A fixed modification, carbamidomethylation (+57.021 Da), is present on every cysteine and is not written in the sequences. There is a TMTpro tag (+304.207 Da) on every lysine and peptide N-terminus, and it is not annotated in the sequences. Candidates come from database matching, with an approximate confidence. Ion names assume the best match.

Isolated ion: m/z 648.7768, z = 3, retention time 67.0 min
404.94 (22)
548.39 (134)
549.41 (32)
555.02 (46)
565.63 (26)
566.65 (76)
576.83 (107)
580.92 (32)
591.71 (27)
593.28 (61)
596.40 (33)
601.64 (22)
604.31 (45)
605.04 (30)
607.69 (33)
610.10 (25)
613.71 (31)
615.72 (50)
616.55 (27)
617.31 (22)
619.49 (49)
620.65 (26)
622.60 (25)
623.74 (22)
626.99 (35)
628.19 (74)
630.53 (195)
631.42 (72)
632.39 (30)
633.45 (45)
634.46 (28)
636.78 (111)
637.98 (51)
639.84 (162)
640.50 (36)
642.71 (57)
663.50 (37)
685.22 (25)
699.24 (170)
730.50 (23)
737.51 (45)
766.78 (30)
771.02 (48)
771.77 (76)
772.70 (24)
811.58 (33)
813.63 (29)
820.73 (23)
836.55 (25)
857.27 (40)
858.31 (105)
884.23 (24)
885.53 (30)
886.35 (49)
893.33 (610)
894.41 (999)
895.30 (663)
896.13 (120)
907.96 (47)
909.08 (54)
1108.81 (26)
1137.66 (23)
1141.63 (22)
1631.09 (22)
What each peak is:
y2: 548.39
y3: 619.49
y5: 1108.81
y5^2: 555.02
b1: 737.51
b2: 836.55
b3: 893.33
b4^2: 663.50
b5^2: 699.24
y2 13C: 549.41
y3 13C: 620.65
Putative IDs:
- KVGKAPK (confidence 0.95)
Mods: only the fixed ones
Chemical formula: C65[13C]28H162N14[15N]8O20
Theoretical neutral mass: 1943.3038 Da
Precursor error: +2.5 ppm
Share of listed intensity explained: 23%
Bond coverage: 5 of 6
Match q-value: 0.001
Protein's organism: Homo sapiens
Observed mass: 1943.309 Da
Residues the ladder does not order: P6-K7

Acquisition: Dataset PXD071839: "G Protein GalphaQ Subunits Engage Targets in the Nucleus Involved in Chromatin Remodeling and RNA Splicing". The sample is from Homo sapiens. The sample: strain: HEK293A; material: cells; extract: streptavidin pulldown of biotinylated proteins; multiplexed conditions: Galphaq(Q209L)-TurboID, Galphaq(wild type)-TurboID, TurboID-CaaX control. The digest was prepared with trypsin. Tandem mass spectra were obtained on Orbitrap Fusion by means of CID fragmentation. Fragment tolerance: 0.5 m/z.